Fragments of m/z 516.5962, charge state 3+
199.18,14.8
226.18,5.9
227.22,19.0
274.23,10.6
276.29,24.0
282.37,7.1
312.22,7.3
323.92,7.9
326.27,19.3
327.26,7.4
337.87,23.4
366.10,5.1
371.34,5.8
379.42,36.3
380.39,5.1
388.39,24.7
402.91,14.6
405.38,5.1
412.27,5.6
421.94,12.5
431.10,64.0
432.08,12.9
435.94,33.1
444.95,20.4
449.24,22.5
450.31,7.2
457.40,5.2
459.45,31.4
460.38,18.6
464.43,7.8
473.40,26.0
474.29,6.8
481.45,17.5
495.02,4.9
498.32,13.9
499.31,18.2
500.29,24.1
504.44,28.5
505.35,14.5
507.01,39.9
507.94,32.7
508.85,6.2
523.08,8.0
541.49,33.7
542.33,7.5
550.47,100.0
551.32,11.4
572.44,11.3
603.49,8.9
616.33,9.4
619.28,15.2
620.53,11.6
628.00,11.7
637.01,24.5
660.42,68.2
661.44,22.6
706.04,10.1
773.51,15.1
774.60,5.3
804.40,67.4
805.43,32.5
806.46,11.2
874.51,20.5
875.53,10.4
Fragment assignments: 276.29 (y2 +TR), 405.38 (y3 +E), 504.44 (y4 +V), 603.49 (y5 +V), 660.42 (y6 +G), 773.51 (y7 +I), 874.51 (y8 +T), 550.47 (y10^2 +PQ), 706.04 (y12^2 +C(pam)H), 312.22 (b2 +HC(pam)), 449.24 (b3 +H), 337.87 (b5^2 +PQ), 388.39 (b6^2 +T), 444.95 (b7^2 +I), 473.40 (b8^2 +G), 523.08 (b9^2 +V), 572.44 (b10^2 +V), 637.01 (b11^2 +E), 379.42 (b6-H2O^2), 435.94 (b7-H2O^2), 464.43 (b8-H2O^2), 628.00 (b11-H2O^2), 450.31 (b3 iso1), 661.44 (y6 iso1), 774.60 (y7 iso1), 875.53 (y8 iso1)
Likeliest peptide: HC(pam)HPQTIGVVETR (fairly high, 90%)
PTMs: propionamide on C2 | Molecular formula: C65H106N22O20S | Precursor error: -0.4 ppm | Intensity explained: 47% | Bonds covered: 10 of 12 | Observed mass: 1546.767 Da | Order not shown by the fragments: P4-Q5, T12-R13

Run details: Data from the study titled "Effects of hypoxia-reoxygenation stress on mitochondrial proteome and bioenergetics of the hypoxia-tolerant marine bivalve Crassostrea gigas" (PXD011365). The sample comes from Magallana gigas. Protease used: trypsin. For these spectra the fragmentation method was CID. Fragment m/z values are accurate only to about 0.5.